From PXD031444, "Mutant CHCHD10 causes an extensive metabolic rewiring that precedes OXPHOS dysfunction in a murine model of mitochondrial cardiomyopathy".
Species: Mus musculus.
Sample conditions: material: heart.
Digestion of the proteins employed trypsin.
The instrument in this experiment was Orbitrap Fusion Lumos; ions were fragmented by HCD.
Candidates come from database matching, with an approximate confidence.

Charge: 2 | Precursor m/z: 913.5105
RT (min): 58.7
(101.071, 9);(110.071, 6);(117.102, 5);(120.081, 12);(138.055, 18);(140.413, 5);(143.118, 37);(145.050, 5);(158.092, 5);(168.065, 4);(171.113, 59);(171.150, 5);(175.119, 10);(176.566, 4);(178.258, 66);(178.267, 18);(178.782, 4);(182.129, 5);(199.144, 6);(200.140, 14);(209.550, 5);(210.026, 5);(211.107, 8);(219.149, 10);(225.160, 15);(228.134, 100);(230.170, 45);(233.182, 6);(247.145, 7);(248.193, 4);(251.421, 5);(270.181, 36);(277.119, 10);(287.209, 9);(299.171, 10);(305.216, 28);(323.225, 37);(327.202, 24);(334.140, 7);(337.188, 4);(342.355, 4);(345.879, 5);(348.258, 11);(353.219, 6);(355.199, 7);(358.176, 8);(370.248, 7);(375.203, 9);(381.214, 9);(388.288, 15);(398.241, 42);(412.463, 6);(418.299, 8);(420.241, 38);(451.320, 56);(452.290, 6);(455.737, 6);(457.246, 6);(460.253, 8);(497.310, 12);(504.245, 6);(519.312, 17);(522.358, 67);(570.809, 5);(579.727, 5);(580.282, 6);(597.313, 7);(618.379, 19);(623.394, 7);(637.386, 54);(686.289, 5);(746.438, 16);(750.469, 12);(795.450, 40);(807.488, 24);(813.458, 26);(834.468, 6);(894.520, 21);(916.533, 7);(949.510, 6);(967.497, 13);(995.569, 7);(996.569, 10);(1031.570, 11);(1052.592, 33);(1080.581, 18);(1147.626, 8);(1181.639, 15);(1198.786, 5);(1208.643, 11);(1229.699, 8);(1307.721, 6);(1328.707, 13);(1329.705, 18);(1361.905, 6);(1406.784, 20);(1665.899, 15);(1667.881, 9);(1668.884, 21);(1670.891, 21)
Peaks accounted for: y1+ +R = 175.12 | y4+ +GVE = 460.25 | y5+ +H = 597.31 | y7+ +VV = 795.45 | y8++ +D = 455.74 | y9+ +G = 967.50 | y10+ +L = 1080.58 | y11+ +Q = 1208.64 | y12+ +V = 1307.72 | y13+ +V = 1406.78 | b1+ +(+304.21)-D = 420.24 | b2+ +V = 519.31 | b3+ +V = 618.38 | b4+ +Q = 746.44 | b6+ +LG = 916.53 | b7+ +D = 1031.57 | b9+ +VV = 1229.70 | y1-NH3+ = 158.09 | y5-NH3+ = 580.28 | imm. Q = 101.07 | imm. H = 110.07 | cleaved tag = 305.22
Peptide matches:
1. (+304.21)-DVVQLGDVVHGVER (0.99)
PTMs: a TMTpro tag on the N-terminus
Calculated monoisotopic mass: 1825.0019 Da
Matched intensity: 20%
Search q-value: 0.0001
Order not shown by the fragments: G11-E13